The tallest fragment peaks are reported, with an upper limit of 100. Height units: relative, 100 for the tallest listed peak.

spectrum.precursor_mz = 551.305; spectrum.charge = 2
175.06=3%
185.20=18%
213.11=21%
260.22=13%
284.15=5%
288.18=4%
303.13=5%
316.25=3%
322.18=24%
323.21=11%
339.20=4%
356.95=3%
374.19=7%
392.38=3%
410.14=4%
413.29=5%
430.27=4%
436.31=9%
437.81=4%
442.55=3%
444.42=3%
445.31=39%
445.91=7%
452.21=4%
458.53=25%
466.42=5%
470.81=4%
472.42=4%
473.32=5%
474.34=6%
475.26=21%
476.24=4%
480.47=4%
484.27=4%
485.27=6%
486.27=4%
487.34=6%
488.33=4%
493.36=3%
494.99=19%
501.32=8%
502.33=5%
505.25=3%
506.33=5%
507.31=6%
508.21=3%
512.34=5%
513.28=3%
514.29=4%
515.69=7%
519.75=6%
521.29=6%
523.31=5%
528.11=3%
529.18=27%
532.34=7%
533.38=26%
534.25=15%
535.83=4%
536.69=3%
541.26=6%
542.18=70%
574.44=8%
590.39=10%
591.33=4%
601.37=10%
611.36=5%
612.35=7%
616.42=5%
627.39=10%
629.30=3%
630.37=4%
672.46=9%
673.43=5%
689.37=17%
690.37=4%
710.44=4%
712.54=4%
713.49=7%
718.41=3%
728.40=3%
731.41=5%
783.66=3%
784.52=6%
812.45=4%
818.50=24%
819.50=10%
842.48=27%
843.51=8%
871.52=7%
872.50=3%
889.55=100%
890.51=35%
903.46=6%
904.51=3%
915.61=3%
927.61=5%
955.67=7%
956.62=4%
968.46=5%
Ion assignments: 175.06: y1+ +R, 303.13: y2+ +Q, 374.19: y3+ +A, 475.26: y4+ +T, 574.44: y5+ +V, 689.37: y6+ +D, 818.50: y7+ +E, 889.55: y8+ +A, 445.31: y8++, 213.11: b2+ +VL, 284.15: b3+ +A, 413.29: b4+ +E, 627.39: b6+ +DV, 728.40: b7+ +T, 927.61: b9+ +AQ, 672.46: y6-NH3+, 871.52: y8-H2O+, 436.31: y8-H2O++, 710.44: b7-H2O+, 185.20: a2+, 542.18: prec-H2O++, 476.24: y4+ isotope, 673.43: y6-NH3+ isotope, 690.37: y6+ isotope, 819.50: y7+ isotope, 890.51: y8+ isotope
Candidate sequences:
* VLAEDVTAQR (90%)
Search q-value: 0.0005
Protein match: Molybdopterin molybdenumtransferase (moeA, Q1D4N6)
Protein positions: 38-47
Residues the ladder does not order: V1-L2

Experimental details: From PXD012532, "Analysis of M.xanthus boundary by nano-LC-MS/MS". The sample derives from Myxococcus xanthus DK 1622. Proteomics of Myxococcus xanthus colony boundaries formed between wild-type DK1622 and the incompatible immunity mutant ΔMXAN_0049 on agar plates. Cells from the boundary zone are compared with cells from non-boundary interaction zones (DK1622 against DK1622 and ΔMXAN_0049 against ΔMXAN_0049), with three biological replicates each. Experimental condition: strain: DK1622; material: colony cells from interaction zone; medium: CTT agar (1.5%); pairing: wild type with wild type (non-boundary); genotype: wild type. Digestion of the proteins employed trypsin. These are CID spectra acquired on LTQ Orbitrap Velos. Expect fragment mass errors of up to 0.5 m/z.